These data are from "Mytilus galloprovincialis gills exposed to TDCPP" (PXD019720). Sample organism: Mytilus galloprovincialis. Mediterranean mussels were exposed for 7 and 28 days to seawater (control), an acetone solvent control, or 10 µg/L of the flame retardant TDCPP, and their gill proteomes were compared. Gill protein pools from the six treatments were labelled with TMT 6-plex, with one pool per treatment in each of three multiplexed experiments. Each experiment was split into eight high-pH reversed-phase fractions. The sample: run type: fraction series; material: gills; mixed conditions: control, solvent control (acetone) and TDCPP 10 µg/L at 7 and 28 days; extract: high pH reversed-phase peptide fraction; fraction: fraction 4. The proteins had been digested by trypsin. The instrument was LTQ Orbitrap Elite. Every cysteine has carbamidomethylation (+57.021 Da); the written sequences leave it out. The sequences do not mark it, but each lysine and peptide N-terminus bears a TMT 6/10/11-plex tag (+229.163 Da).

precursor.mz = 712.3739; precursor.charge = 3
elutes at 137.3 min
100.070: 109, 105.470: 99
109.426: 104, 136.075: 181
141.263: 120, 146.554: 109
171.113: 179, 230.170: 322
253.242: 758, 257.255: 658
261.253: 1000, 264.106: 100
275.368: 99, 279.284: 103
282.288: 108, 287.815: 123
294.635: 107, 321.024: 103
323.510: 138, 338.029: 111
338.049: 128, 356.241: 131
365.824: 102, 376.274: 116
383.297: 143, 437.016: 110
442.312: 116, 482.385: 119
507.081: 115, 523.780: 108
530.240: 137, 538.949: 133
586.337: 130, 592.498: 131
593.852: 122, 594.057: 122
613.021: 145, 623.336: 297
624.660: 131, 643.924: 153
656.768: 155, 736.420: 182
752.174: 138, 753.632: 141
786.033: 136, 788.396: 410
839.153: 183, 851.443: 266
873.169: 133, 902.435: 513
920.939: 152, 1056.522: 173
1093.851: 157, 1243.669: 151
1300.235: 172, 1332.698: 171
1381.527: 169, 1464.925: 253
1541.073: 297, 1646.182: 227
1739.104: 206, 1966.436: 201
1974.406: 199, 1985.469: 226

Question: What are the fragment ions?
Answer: whole tag 230.170, y1 376.274, b3 586.337, y3 623.336, y4 736.420, b5 788.396, y5 851.443, b6 902.435

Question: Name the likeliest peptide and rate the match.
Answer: LDQSDNPTLADICSK
How sure: near certain

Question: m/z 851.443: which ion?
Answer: It is y5 at m/z 851.443: the last 5 residues (DICSK), charge 1+.

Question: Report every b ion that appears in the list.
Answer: b3, b5 and b6.

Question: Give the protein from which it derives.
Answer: Protein phosphatase 1 regulatory subunit 32 (MGAL_10B083336, A0A8B6DUH0), residues 57 to 71.